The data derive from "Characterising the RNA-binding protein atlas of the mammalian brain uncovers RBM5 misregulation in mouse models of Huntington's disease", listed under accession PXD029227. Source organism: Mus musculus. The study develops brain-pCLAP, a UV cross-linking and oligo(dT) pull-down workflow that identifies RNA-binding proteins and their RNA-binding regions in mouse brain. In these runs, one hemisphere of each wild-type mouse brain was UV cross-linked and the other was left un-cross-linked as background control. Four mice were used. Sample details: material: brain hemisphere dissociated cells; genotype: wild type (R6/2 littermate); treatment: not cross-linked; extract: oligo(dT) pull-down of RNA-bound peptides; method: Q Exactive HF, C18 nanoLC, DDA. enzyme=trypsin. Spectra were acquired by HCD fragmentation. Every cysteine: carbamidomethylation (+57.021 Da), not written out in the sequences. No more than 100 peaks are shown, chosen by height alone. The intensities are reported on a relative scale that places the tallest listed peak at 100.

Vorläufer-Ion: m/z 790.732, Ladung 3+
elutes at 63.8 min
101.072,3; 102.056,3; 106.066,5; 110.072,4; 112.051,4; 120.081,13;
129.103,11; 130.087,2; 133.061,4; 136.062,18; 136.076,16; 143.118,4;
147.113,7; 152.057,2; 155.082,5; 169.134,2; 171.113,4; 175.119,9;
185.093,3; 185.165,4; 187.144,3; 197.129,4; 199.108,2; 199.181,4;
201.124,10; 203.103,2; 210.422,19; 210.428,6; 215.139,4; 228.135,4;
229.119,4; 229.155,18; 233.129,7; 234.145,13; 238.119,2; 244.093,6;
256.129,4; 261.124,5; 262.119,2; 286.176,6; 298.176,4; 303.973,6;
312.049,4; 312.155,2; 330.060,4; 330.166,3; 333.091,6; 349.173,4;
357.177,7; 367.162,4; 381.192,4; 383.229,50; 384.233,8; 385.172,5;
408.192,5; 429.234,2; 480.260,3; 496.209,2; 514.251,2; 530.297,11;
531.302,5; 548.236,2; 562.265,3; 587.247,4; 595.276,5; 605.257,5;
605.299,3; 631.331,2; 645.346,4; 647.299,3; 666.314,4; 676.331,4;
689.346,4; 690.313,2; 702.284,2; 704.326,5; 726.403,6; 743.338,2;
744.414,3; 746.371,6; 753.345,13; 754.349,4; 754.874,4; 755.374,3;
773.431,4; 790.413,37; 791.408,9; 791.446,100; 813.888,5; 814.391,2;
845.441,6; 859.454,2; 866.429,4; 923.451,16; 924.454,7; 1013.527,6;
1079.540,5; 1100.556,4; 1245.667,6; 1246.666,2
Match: TTLTDLVPGTEYGVGISAVM[+15.9949]N[+0.9840]SK (confidence 0.99)
Calculated mass: 2369.1672 Da
Backbone bonds with an ion: 13 of 22
Protein: Tenascin-R (Tnr, Q8BYI9)
Location: 651-673
Residues the ladder does not order: L3-L6, P8-Y12, G13-V14
Annotated peaks:
- imm E, 102.056
- y1-H2O, 129.103
- y1-NH3, 130.087
- imm Y, 136.076
- y1, 147.113
- b2-H2O, 185.093
- b2, 203.103
- y2, 234.145
- int PGT-H2O, 238.119
- int PGT, 256.129
- b3-H2O, 298.176
- int LTD-H2O, 312.155
- int LTD, 330.166
- y3, 349.173
- int PGTE, 385.172
- int TDLV, 429.234
- y4, 496.209
- b5-H2O, 514.251
- int PGTEY, 548.236
- y5, 595.276
- int PGTEYG, 605.257
- b6, 645.346
- y6, 666.314
- y7-CH4SO, 689.346
- b7-H2O, 726.403
- b7, 744.414
- y7, 753.345
- y7 iso1, 754.349
- y16(2+), 813.888
- y16(2+) iso1, 814.391
- y9-CH4SO, 859.454
- y8, 866.429
- y9, 923.451
- y9 iso1, 924.454
- y11, 1079.540